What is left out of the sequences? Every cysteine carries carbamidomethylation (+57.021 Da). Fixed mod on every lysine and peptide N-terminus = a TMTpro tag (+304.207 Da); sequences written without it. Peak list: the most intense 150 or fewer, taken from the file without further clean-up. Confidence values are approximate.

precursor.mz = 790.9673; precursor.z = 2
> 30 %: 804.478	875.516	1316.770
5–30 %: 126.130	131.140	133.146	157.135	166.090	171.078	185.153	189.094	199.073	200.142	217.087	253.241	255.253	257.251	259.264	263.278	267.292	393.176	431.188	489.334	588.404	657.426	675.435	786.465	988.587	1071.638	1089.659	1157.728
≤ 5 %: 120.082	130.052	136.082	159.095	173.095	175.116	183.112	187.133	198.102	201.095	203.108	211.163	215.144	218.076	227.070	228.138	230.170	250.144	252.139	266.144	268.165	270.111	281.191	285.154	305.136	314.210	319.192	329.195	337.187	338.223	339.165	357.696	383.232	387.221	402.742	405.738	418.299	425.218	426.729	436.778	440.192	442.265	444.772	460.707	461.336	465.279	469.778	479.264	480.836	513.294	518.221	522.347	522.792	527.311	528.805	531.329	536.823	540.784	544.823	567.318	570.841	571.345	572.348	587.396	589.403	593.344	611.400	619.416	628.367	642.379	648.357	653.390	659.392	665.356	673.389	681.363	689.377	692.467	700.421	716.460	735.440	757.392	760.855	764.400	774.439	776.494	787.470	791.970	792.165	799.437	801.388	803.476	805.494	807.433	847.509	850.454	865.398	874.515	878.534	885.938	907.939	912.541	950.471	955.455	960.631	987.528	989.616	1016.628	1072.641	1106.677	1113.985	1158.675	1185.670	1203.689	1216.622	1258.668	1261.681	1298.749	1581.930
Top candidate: LAVSEALTNLVF (firm)
Mods: only the fixed ones; Molecular formula: C67[13C]7H122N14[15N]2O21; Monoisotopic mass: 1579.9146 Da; Precursor mass error: +3.4 ppm; Share of listed intensity explained: 45%; Bonds covered: 9 of 11; Peptide ends: one end was not made by the enzyme; Order taken from the database: L7-T8, V11-F12
Marked peaks: 120.08 imm. F, 126.13 tag reporter, 131.14 tag reporter, 133.15 tag reporter, 418.30 b1, 442.27 LTNL internal, 461.34 a2, 489.33 b2, 588.40 b3, 589.40 b3 M+1, 657.43 b4-H2O, 675.44 b4, 786.47 b5-H2O, 787.47 b5-H2O M+1, 804.48 b5, 875.52 b6, 1071.64 b8-H2O, 1072.64 b8-H2O M+1, 1089.66 b8, 1185.67 b9-H2O, 1203.69 b9, 1298.75 b10-H2O, 1316.77 b10

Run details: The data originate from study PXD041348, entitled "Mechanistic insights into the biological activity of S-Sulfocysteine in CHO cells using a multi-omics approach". This one is from Cricetulus griseus. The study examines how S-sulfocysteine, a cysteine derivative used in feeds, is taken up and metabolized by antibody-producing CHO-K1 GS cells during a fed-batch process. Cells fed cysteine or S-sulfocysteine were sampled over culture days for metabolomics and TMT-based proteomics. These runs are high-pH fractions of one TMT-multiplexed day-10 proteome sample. The sample: run type: fraction series; strain: CHO-K1 GS; material: cells; extract: tryptic peptides, high pH reversed-phase fraction; fraction: fraction 3. The protein sample was treated with trypsin for digestion. MS used: timsTOF Pro.